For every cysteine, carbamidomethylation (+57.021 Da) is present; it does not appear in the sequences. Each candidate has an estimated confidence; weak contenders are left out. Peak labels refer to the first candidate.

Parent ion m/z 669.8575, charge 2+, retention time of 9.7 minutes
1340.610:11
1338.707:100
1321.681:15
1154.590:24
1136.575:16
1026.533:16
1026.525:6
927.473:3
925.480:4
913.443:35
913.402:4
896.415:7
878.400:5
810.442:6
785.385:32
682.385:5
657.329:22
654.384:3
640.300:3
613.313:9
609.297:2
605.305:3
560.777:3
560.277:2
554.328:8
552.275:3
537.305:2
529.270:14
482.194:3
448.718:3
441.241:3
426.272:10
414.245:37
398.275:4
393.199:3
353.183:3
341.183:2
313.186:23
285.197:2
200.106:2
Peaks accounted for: 285.197 -> a3 | 313.186 -> b3 | 393.199 -> y7^2 | 398.275 -> a4 | 414.245 -> y4 | 426.272 -> b4 | 448.718 -> y8-NH3^2 | 529.270 -> y5 | 537.305 -> b5-NH3 | 554.328 -> b5 | 613.313 -> y11^2 | 640.300 -> y6-NH3 | 657.329 -> y6 | 682.385 -> b6 | 785.385 -> y7 | 810.442 -> b7 | 896.415 -> y8-NH3 | 913.443 -> y8 | 925.480 -> b8 | 1026.533 -> y9 | 1136.575 -> y10-H2O | 1154.590 -> y10 | 1338.707 -> prec
Best hit: IAQIQQQDPAAR
Confidence: 99%
Lower-ranked matches: none in contention
PTMs: none
Theoretical neutral mass: 1337.7052 Da
Error: -3.5 ppm
Measured neutral mass: 1337.700 Da
Stretches of unproven order: P9-R12

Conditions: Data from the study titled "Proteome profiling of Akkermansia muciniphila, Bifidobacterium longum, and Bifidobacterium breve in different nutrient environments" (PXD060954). Species: Akkermansia muciniphila ATCC BAA-835. Recorded for this sample: strain: ATCC BAA-835; treatment: monoculture; medium: BHI base medium; material: cell pellet; time: 24 h. The protein sample was treated with trypsin for digestion. The peptides were measured on timsTOF Pro.